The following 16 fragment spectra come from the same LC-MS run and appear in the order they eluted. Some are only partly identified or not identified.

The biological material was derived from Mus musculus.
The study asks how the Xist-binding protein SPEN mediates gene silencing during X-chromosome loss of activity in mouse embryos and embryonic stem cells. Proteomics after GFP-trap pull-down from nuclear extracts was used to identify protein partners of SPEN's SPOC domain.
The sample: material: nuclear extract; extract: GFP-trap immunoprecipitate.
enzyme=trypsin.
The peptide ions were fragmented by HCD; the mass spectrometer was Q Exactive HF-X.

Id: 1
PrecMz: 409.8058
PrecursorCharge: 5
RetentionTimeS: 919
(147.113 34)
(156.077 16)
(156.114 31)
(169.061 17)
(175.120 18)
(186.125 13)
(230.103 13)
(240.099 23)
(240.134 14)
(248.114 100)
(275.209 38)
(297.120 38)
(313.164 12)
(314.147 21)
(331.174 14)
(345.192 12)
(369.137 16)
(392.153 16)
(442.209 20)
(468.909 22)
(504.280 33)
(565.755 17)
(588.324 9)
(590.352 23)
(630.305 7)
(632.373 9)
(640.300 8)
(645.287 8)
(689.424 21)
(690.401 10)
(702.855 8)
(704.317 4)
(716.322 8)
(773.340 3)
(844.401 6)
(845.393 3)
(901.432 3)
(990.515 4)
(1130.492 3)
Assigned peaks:
* 147.113 = y1 +K
* 275.209 = y2 +K
* 504.280 = y5 +GGD
* 632.373 = y6 +K
* 990.515 = y9 +TEQ
* 588.324 = y11^2+ +GK
* 702.855 = y14^2+ +GGD
* 468.909 = y14^3+
* 314.147 = b3 +QGQ
* 442.209 = b4 +Q
* 169.061 = b2-NH3
* 297.120 = b3-NH3
Best match: QGQQQAGGDGKTEQKGGDKK
Match confidence: highly likely, 90%
Alternative assignments: none
Theoretical neutral mass: 2043.9934 Da | Intensity explained: 37% | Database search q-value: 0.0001 | Protein: Heterogeneous nuclear ribonucleoprotein U (Hnrnpu, Q8VEK3) | Protein positions: 200-219

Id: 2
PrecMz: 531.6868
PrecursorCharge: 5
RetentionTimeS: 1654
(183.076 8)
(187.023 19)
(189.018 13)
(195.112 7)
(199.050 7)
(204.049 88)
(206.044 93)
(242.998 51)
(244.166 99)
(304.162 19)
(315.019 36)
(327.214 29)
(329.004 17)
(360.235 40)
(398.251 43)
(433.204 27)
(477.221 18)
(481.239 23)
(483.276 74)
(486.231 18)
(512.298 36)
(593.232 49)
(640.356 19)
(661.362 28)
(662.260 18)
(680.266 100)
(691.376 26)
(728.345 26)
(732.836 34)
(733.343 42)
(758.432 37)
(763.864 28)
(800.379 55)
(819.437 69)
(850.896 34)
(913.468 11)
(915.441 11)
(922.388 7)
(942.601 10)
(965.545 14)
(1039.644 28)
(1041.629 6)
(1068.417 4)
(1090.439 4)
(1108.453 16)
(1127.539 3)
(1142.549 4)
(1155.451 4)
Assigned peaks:
* 942.601 = y8
* 1039.644 = y9 +P
* 758.432 = y13^2+
* 327.214 = b3 +RLG
* 398.251 = b4 +A
* 512.298 = b5 +N
* 640.356 = b6 +Q
Best match: RLGANQENQQPNHQPPGKKPFLR
Match confidence: highly likely, 90%
Alternative assignments: none
Theoretical neutral mass: 2653.3949 Da | Intensity explained: 14% | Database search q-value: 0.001 | Protein: Kinesin-like protein KIF20A (Kif20a, P97329) | Protein positions: 827-849

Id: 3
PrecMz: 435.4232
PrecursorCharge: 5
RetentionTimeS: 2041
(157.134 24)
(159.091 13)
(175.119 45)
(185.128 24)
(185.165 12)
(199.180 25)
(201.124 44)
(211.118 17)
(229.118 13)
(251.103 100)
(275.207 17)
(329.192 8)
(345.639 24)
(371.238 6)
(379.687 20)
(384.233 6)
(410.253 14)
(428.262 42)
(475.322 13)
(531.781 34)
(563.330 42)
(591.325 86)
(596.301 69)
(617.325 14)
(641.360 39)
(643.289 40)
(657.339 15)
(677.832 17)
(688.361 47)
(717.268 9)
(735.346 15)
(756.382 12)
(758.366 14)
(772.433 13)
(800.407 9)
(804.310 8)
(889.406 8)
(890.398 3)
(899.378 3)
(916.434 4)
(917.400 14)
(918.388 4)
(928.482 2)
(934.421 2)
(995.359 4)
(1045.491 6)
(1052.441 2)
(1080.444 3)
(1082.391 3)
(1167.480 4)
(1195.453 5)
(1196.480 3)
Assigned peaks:
* 275.207 = y2 +KK
* 475.322 = y4 +SI
* 531.781 = y10^2+
* 596.301 = y11^2+ +E
* 677.832 = y12^2+ +Y
* 735.346 = y13^2+ +D
* 428.262 = b4
* 591.325 = b5 +Y
* 211.118 = b2-NH3
* 410.253 = b4-H2O
* 563.330 = a5
Best match: ARVTYIDYEGRSDGDSIKK
Match confidence: highly likely, 90%
Alternative assignments: none
Theoretical neutral mass: 2172.0811 Da | Intensity explained: 36% | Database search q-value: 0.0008 | Protein: Cleavage and polyadenylation specificity factor subunit 2 (Cpsf2, O35218) | Protein positions: 533-551

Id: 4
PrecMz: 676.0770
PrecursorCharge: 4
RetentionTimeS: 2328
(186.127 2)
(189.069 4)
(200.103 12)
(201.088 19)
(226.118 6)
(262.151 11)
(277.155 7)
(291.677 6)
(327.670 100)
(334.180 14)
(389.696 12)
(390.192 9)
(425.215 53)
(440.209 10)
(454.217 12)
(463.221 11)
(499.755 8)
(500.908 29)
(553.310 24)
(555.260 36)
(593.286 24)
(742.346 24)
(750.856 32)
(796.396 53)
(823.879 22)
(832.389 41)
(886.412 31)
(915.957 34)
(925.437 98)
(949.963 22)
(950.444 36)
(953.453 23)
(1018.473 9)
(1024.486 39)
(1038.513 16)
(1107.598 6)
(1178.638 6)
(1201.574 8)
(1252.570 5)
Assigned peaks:
* 262.151 = y2 +SR
* 425.215 = y3 +Y
* 553.310 = y4 +K
* 277.155 = y4^2+
* 334.180 = y5^2+ +N
* 796.396 = y6 +E
* 925.437 = y7 +E
* 463.221 = y7^2+
* 1038.513 = y8 +I
* 1201.574 = y9 +Y
* 1024.486 = y16^2+
* 327.670 = b5^2+
* 750.856 = b12^2+
* 500.908 = b12^3+
* 832.389 = b13^2+ +Y
* 555.260 = b13^3+
* 953.453 = b15^2+ +IE
* 389.696 = y6-H2O^2+
* 390.192 = y6-NH3^2+
* 454.217 = y7-H2O^2+
* 742.346 = b12-NH3^2+
* 823.879 = b13-NH3^2+
Best match: RPREDHGRGYFEYIEENKYSR
Match confidence: highly likely, 90%
Alternative assignments: none
Theoretical neutral mass: 2700.2793 Da | Intensity explained: 74% | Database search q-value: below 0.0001 | Protein: Heterogeneous nuclear ribonucleoprotein U (Hnrnpu, Q8VEK3) | Protein positions: 224-244

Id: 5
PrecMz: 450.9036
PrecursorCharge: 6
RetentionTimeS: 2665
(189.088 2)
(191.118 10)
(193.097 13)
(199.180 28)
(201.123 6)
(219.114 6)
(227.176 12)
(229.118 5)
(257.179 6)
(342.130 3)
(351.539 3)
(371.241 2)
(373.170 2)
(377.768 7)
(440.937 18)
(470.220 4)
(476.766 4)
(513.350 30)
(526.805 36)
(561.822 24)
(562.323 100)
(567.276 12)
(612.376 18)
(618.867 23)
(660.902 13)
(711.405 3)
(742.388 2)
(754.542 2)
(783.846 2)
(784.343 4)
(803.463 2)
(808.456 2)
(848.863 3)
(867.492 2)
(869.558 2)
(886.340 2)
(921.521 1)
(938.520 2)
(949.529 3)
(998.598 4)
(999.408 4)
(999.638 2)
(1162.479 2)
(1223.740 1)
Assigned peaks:
* 513.350 = y4
* 257.179 = y4^2+
* 377.768 = y6^2+ +IK
* 869.558 = y7 +D
* 998.598 = y8 +E
* 1223.740 = y10 +PK
* 612.376 = y10^2+
* 660.902 = y11^2+ +P
* 440.937 = y11^3+
* 1162.479 = b10
* 342.130 = int(DEP)
* 373.170 = int(KDE)
* 567.276 = int(PPKED)
* 711.405 = int(PKEDIK)
Best match: IKDEPEDDGYFAPPKEDIKPLKR
Match confidence: highly likely, 90%
Alternative assignments: none
Theoretical neutral mass: 2699.3806 Da | Intensity explained: 28% | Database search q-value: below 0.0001 | Protein: DNA topoisomerase 1 (Top1, Q04750) | Protein positions: 118-140

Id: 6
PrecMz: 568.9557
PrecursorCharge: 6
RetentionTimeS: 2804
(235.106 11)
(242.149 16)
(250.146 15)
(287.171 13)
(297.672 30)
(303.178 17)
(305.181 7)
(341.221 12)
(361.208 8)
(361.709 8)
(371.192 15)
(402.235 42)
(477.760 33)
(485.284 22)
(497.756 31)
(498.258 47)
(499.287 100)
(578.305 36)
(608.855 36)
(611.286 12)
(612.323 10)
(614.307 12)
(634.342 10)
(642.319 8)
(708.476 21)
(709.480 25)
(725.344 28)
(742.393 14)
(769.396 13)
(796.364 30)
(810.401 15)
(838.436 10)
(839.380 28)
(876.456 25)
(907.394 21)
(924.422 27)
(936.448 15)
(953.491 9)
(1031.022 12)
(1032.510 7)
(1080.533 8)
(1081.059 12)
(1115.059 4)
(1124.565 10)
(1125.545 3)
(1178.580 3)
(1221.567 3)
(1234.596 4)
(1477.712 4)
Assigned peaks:
* 305.181 = y3 +SAK
* 402.235 = y4 +P
* 499.287 = y5 +P
* 250.146 = y5^2+
* 614.307 = y6 +D
* 287.171 = b3 +TGK
* 742.393 = b7
* 1234.596 = b11
* 1477.712 = b13 +KD
* 838.436 = b8-NH3
* 1115.059 = b21-NH3^2+
Best match: TGKPMINLYTDKDTGKPKGEATVSFDDPPSAK
Match confidence: highly likely, 90%
Alternative assignments: none
Theoretical neutral mass: 3407.6919 Da | Intensity explained: 25% | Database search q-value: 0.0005 | Protein: TAF15 RNA polymerase II, TATA box binding protein (TBP)-associated factor (Taf15, Q8BQ46) | Protein positions: 264-295

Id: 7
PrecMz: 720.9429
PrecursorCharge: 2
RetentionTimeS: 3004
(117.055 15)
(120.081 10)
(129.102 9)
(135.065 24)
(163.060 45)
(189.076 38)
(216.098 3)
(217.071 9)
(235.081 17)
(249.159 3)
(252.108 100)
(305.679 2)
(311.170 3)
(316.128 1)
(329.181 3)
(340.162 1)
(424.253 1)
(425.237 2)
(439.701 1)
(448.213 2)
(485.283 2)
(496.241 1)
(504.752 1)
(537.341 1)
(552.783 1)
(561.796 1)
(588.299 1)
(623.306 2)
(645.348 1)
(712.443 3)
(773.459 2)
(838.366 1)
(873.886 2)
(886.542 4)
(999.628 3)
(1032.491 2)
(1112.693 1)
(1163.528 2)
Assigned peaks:
* 645.348 = y5
* 773.459 = y6 +K
* 886.542 = y7 +L
* 999.628 = y8 +I
* 1112.693 = y9 +L
* 216.098 = b2 +QS
* 329.181 = b3 +I
* 129.102 = y1-H2O
* 311.170 = b3-H2O
* 424.253 = b4-H2O
* 425.237 = b4-NH3
* 537.341 = b5-H2O
* 712.443 = precursor-NH3^2+
Best match: QSILILKEQIQK
Match confidence: highly likely, 90%
Alternative assignments: none
Theoretical neutral mass: 1439.8712 Da | Intensity explained: 12% | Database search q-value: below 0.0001

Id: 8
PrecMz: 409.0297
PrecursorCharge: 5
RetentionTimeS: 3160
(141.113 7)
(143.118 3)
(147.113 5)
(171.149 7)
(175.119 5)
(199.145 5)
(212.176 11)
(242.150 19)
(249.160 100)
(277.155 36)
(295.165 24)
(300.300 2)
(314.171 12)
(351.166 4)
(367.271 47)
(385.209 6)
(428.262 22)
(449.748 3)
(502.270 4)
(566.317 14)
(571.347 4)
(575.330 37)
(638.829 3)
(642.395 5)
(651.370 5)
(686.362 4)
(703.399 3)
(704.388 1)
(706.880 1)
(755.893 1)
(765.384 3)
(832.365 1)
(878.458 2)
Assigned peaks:
* 147.113 = y1 +K
* 765.384 = y6
* 566.317 = y9^2+ +PRI
* 651.370 = y11^2+ +GL
* 199.145 = b2 +VV
* 314.171 = b3 +D
* 385.209 = b4 +A
* 706.880 = y12-NH3^2+
* 171.149 = a2
Best match: VVDALNQGLPRIPYRDSK
Match confidence: highly likely, 90%
Alternative assignments: none
Theoretical neutral mass: 2040.1116 Da | Intensity explained: 14% | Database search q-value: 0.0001 | Protein: Kinesin-like protein KIF22 (Kif22, Q3V300) | Protein positions: 302-319

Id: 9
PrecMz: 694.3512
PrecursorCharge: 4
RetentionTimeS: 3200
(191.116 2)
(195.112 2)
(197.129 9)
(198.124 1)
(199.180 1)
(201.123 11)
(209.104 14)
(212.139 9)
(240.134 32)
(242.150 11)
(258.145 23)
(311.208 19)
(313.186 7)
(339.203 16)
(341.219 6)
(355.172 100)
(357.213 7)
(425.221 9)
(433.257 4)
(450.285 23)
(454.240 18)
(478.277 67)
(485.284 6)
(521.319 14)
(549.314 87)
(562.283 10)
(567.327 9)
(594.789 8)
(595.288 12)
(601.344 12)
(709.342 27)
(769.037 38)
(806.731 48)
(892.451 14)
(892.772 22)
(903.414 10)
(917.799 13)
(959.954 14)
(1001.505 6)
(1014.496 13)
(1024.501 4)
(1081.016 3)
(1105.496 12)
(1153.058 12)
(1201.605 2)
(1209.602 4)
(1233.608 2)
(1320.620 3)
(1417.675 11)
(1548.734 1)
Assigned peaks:
* 425.221 = y3 +FMK
* 562.283 = y4 +H
* 1105.496 = y9
* 1320.620 = y11 +SK
* 1417.675 = y12 +P
* 709.342 = y12^2+
* 1548.734 = y13 +M
* 903.414 = y15^2+ +EQ
* 959.954 = y16^2+ +L
* 1081.016 = y18^2+ +NK
* 1153.058 = y20^2+ +GS
* 769.037 = y20^3+
* 1209.602 = y21^2+ +I
* 806.731 = y21^3+
* 892.451 = y24^3+ +GTV
* 258.145 = b3 +VGT
* 357.213 = b4 +V
* 485.284 = b10^2+
* 240.134 = b3-H2O
* 339.203 = b4-H2O
* 313.186 = int(PSK)
Best match: VGTVIGSNKLEQMPSKEDAVEHFMK
Match confidence: almost certain, 99%
Alternative assignments: none
Theoretical neutral mass: 2773.3779 Da | Intensity explained: 38% | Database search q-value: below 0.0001 | Protein: Poly [ADP-ribose] polymerase (Parp1, Q921K2) | Protein positions: 592-616

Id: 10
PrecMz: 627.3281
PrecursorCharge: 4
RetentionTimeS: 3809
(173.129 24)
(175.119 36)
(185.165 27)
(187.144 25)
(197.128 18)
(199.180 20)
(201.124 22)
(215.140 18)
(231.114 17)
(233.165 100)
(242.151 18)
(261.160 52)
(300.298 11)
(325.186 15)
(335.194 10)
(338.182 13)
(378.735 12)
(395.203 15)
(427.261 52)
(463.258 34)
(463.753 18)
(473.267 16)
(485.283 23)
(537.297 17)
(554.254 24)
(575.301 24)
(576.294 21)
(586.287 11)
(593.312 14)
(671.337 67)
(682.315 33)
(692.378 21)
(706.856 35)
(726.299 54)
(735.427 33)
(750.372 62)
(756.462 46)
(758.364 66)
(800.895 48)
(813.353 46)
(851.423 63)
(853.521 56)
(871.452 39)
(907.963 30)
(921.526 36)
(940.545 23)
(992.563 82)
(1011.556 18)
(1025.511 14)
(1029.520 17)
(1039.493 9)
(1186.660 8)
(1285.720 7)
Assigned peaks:
* 463.258 = y7^2+
* 586.287 = y9^2+ +MD
* 671.337 = y11^2+ +GI
* 706.856 = y12^2+ +A
* 750.372 = y13^2+ +S
* 800.895 = y14^2+ +T
* 851.423 = y15^2+ +T
* 907.963 = y16^2+ +L
* 593.312 = b5
* 692.378 = b6 +V
* 575.301 = b5-H2O
* 242.151 = int(AGI)
Best match: QFGFIVLTTSAGIMDHEEARRK
Match confidence: highly likely, 90%
Alternative assignments: none
Theoretical neutral mass: 2505.2798 Da | Intensity explained: 26% | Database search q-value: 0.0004 | Protein: Small ribosomal subunit protein uS8 (Rps15a, P62245) | Protein positions: 98-119
Probable co-eluting peptide: AAAPVQSEVLVMQSEYR (3+), giving y1 175.119, y2 338.182, y4 554.254, y5 682.315, y6 813.353, y8 1025.511

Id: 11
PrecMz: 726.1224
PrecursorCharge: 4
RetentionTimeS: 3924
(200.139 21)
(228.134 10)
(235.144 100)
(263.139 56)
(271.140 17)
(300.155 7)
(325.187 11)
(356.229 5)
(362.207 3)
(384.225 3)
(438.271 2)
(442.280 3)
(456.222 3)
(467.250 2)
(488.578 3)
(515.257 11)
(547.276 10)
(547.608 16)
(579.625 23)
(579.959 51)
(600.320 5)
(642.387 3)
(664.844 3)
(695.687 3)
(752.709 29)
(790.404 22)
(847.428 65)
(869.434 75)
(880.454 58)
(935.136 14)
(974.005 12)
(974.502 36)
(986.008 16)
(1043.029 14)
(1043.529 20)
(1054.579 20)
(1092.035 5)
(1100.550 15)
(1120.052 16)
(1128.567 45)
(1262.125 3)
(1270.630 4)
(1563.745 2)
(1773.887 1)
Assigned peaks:
* 442.280 = y4
* 1043.529 = y9
* 600.320 = y10^2+ +R
* 664.844 = y11^2+ +E
* 986.008 = y17^2+
* 1043.029 = y18^2+ +N
* 695.687 = y18^3+
* 1128.567 = y20^2+ +GN
* 752.709 = y20^3+
* 790.404 = y21^3+ +L
* 1270.630 = y23^2+ +GN
* 847.428 = y23^3+
* 880.454 = y24^3+ +V
* 263.139 = b2 +VY
* 362.207 = b3 +V
* 1120.052 = y20-NH3^2+
* 1262.125 = y23-NH3^2+
* 515.257 = b5-H2O
* 235.144 = a2
* 200.139 = int(NL-CO)
* 228.134 = int(NL)
* 271.140 = int(VGN)
* 384.225 = int(VGNL)
Best match: VYVGNLGNNGNKTELERAFGYYGPLR
Match confidence: highly likely, 90%
Alternative assignments: none
Theoretical neutral mass: 2900.4569 Da | Intensity explained: 62% | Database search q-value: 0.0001 | Protein: Serine/arginine-rich splicing factor 3 (Srsf3, P84104) | Protein positions: 12-37

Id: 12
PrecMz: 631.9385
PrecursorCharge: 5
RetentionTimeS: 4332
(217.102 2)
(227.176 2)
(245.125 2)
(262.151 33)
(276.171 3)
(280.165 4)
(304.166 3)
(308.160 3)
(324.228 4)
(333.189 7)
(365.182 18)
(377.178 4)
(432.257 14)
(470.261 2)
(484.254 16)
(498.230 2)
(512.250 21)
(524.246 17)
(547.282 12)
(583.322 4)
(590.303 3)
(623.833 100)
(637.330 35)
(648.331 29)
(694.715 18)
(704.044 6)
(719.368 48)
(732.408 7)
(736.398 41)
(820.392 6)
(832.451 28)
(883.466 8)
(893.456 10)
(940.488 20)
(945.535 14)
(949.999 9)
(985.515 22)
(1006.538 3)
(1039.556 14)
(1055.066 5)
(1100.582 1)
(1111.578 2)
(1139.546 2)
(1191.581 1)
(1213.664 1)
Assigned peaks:
* 262.151 = y2 +SR
* 333.189 = y3 +A
* 432.257 = y4 +V
* 547.282 = y5 +D
* 648.331 = y6 +T
* 719.368 = y7 +A
* 832.451 = y8 +I
* 945.535 = y9 +L
* 245.125 = y2-NH3
* 1213.664 = y22-NH3^2+
* 324.228 = int(PIL)
* 498.230 = int(PERD)
Best match: SQPERDWVLNEFRSGKAPILIATDVASR
Match confidence: highly likely, 90%
Alternative assignments: none
Theoretical neutral mass: 3154.6523 Da | Intensity explained: 32% | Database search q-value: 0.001 | Protein: Probable ATP-dependent RNA helicase DDX17 (Ddx17, Q501J6) | Protein positions: 374-401

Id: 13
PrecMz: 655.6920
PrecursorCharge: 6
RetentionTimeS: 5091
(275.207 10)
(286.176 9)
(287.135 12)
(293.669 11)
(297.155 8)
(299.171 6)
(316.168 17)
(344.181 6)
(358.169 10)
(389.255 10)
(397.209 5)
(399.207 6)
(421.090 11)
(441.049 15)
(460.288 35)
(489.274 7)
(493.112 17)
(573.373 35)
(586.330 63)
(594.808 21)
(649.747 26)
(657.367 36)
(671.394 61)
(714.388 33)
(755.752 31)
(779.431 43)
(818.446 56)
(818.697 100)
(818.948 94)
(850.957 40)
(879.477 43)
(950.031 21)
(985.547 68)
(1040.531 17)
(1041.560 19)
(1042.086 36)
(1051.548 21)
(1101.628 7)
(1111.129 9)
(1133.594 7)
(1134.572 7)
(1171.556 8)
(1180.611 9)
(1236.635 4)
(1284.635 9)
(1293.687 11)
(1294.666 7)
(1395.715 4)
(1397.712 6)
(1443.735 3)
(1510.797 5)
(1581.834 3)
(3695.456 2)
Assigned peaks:
* 275.207 = y2 +KK
* 460.288 = y4 +AN
* 573.373 = y5 +L
* 671.394 = y11^2+
* 779.431 = y13^2+ +TD
* 950.031 = y16^2+ +DLL
* 985.547 = y17^2+ +A
* 657.367 = y17^3+
* 1042.086 = y18^2+ +L
* 316.168 = b3 +MLA
* 1294.666 = b23^2+
* 399.207 = b4-H2O
* 286.176 = int(LAT)
* 299.171 = int(LAN)
* 344.181 = int(TLE)
Best match: MLATLEPEQRAEIINHLADLLTDQREEILLANKK
Match confidence: highly likely, 90%
Alternative assignments: none
Theoretical neutral mass: 3928.1092 Da | Intensity explained: 34% | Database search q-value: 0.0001 | Protein: Delta-1-pyrroline-5-carboxylate synthase (Aldh18a1, Q9Z110) | Protein positions: 376-409

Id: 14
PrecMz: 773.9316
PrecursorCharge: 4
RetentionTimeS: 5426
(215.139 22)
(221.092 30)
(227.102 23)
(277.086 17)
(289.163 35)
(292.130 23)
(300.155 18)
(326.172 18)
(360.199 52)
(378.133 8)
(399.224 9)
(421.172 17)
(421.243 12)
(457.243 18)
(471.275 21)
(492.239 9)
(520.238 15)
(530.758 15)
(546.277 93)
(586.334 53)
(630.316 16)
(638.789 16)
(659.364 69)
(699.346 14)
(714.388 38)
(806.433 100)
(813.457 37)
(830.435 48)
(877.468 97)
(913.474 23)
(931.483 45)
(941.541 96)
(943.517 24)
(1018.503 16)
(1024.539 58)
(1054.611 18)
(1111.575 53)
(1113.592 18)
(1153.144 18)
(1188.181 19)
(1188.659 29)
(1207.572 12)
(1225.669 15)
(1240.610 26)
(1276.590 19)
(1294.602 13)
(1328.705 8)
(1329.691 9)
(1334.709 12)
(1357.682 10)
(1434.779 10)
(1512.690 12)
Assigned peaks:
* 659.364 = y6
* 941.541 = y9 +PGK
* 471.275 = y9^2+
* 1054.611 = y10 +L
* 1188.181 = y22^2+
* 221.092 = b2 +GY
* 292.130 = b3 +A
* 421.172 = b4 +E
* 520.238 = b5 +V
* 300.155 = int(AEV)
* 399.224 = int(AEVV)
Best match: GYAEVVVASENSVHKLLELLPGKVLNGEK
Match confidence: highly likely, 90%
Alternative assignments: none
Theoretical neutral mass: 3091.6918 Da | Intensity explained: 22% | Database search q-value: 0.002 | Protein: Cleavage and polyadenylation specificity factor subunit 7 (Cpsf7, Q8BTV2) | Protein positions: 126-154

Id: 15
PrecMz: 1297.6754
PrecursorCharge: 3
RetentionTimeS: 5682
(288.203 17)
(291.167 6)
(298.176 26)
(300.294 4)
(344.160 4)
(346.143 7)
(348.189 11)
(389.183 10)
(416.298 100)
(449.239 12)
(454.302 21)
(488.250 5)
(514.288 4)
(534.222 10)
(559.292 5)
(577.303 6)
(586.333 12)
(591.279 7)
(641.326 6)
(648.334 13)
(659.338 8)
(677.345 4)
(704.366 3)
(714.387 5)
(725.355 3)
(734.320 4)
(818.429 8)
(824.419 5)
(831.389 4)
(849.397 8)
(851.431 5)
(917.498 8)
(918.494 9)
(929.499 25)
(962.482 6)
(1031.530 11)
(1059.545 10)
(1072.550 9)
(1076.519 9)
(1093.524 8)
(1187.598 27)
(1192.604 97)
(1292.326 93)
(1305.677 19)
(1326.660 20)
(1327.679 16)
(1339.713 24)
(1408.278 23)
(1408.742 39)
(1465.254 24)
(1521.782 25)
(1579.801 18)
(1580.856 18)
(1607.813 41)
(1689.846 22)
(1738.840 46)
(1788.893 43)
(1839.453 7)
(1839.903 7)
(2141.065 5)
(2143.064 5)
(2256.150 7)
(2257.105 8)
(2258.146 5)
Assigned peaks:
* 416.298 = y3 +LRK
* 1339.713 = y25^2+
* 1465.254 = y27^2+ +NH
* 1521.782 = y28^2+ +L
* 1607.813 = y30^2+ +GD
* 1192.604 = y33^3+ +PTY
* 514.288 = b5
* 677.345 = b6 +Y
* 849.397 = b8 +GD
* 962.482 = b9 +L
* 1076.519 = b10 +N
* 1326.660 = b12 +HL
* 298.176 = b3-H2O
* 659.338 = b6-H2O
* 831.389 = b8-H2O
* 704.366 = b13-H2O^2+
* 1579.801 = b30-NH3^2+
Best match: LTTPTYGDLNHLVSATM(ox)SGVTTSLRFPGQLNADLRK
Match confidence: about even, 60%
Alternative assignments: something else (about even, 40%)

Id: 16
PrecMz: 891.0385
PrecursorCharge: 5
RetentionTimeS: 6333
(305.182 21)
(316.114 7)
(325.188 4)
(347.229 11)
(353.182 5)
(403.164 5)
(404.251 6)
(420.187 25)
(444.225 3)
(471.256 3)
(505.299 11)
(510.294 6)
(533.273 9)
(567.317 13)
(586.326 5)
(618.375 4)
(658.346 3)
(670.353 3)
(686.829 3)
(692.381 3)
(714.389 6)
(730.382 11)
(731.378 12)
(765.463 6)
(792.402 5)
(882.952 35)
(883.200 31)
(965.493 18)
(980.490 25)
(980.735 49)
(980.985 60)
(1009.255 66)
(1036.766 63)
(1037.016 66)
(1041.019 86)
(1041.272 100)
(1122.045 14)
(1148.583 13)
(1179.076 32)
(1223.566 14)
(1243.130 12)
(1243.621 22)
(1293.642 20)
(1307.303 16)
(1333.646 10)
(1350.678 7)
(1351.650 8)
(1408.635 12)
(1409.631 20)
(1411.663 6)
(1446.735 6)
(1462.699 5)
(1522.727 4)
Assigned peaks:
* 305.182 = y3 +TGK
* 404.251 = y4 +V
* 505.299 = y5 +T
* 1179.076 = y21^2+
* 1243.130 = y22^2+ +K
* 1293.642 = y23^2+ +T
* 420.187 = b3 +YQQ
* 533.273 = b4 +L
* 403.164 = b3-NH3
Best match: YQQLFEDIRGQSDTAITKDMFEEALRALADDDFLTVTGK
Match confidence: highly likely, 90%
Alternative assignments: none
Theoretical neutral mass: 4450.1639 Da | Intensity explained: 14% | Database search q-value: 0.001 | Protein: DNA replication licensing factor MCM4 (Mcm4, P49717) | Protein positions: 819-857